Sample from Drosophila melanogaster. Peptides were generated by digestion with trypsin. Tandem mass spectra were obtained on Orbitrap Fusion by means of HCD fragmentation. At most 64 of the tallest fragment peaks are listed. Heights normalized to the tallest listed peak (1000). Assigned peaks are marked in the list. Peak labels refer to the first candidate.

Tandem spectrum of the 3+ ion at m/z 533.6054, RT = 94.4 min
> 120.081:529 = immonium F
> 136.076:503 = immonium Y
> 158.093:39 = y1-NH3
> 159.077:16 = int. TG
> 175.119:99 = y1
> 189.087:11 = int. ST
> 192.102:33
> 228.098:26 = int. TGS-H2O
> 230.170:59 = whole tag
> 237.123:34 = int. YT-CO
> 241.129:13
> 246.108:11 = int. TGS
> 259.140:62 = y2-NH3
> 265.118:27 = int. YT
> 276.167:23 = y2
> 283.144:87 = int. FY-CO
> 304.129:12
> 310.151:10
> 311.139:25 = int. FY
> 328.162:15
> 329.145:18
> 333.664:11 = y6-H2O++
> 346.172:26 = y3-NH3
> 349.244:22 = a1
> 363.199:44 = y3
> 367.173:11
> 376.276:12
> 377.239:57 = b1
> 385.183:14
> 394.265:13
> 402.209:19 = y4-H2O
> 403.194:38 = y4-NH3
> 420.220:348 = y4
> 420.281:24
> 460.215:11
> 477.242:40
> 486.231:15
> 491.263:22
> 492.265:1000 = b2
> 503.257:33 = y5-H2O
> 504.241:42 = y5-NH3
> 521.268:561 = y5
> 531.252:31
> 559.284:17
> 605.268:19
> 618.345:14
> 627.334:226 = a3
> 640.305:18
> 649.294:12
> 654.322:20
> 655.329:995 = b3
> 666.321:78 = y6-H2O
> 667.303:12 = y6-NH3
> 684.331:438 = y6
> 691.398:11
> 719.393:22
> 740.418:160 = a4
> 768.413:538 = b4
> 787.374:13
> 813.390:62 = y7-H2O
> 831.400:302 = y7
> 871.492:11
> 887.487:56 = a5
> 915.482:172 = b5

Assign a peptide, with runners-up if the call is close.
(tmt)-FDYIFYTGSTR
Chance of being right: 0.99

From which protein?
Aldehyde dehydrogenase type III, isoform Q (Aldh-III, A0A0C4DHC8), residues 247 to 257; it is shared, with other genes numbering 2.